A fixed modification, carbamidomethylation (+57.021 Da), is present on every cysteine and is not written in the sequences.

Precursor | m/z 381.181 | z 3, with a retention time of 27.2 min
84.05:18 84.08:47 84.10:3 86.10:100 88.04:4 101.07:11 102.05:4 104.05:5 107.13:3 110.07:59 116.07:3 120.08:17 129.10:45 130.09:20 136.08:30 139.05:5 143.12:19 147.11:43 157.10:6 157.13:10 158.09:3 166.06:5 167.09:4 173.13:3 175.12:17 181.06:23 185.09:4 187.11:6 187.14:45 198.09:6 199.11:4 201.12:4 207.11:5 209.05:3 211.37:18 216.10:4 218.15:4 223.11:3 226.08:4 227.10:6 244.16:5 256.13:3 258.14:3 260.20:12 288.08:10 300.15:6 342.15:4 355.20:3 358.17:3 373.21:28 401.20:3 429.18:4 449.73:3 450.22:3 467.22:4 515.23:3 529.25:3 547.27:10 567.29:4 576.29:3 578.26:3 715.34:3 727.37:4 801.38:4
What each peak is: 147.11 (y1), 373.21 (y3), 187.11 (y3^2), 567.29 (y5), 801.38 (y7), 401.20 (y7^2), 449.73 (y8^2), 300.15 (y8^3), 129.10 (y1-H2O), 130.09 (y1-NH3), 258.14 (y2-H2O), 355.20 (y3-H2O), 226.08 (b2-H2O), 101.07 (a1), 216.10 (a2), 342.15 (internal FGH), 429.18 (internal SFGH), 84.05 (E-H2O immonium), 84.08 (K-NH3 immonium), 88.04 (D immonium), 102.05 (E immonium), 110.07 (H immonium), 120.08 (F immonium)
Assignment: QDPSFGHPEK
Posterior probability: 95%
Alternatives: nothing close
Molecular formula: C50H72N14O17 | Theoretical neutral mass: 1140.5200 Da | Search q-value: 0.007 | Observed mass: 1140.521 Da | Order not fixed by the main ion series: Q1-D2, S4-F5, G6-H7, P8-E9

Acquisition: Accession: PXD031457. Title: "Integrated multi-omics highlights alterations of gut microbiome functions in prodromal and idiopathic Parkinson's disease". Conditions of this sample: organism: human gut metagenome; material: feces. The enzyme used for digestion was trypsin. The data come from Q Exactive HF.